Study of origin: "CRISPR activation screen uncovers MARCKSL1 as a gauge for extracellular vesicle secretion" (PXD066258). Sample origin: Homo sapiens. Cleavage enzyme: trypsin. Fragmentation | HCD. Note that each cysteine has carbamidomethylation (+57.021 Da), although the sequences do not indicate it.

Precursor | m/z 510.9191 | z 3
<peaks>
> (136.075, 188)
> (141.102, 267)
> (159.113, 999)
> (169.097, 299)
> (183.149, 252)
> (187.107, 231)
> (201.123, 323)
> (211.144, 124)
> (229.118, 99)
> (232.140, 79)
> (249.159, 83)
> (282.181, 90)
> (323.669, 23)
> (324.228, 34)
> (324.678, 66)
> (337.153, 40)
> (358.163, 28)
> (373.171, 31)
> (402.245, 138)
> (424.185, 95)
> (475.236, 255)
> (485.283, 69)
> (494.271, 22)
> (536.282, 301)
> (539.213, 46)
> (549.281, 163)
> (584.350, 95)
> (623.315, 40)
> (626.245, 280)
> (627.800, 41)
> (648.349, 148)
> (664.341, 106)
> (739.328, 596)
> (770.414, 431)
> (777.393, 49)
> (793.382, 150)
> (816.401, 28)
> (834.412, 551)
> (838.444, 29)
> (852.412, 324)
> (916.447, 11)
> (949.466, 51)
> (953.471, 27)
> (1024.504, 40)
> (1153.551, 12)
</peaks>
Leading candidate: YITEADSKEVYGR
Probability correct: 90%
Also possible: -
Calculated monoisotopic mass: 1529.7362 Da | Intensity explained: 8% | Bonds covered: 8 of 12 | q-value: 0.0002 | From protein: Rho GTPase-activating protein 5 (ARHGAP5, Q13017) | Protein positions: 465-477 | Residues whose order the peaks leave open: Y1-I2, S7-K8, V10-Y11, G12-R13
Identified fragments: [(136.075, "Y immonium"), (249.159, "a2"), (232.140, "y2"), (627.800, "y11^2+"), (623.315, "y5"), (1024.504, "y9"), (838.444, "y7"), (953.471, "y8"), (494.271, "y4"), (1153.551, "y10")]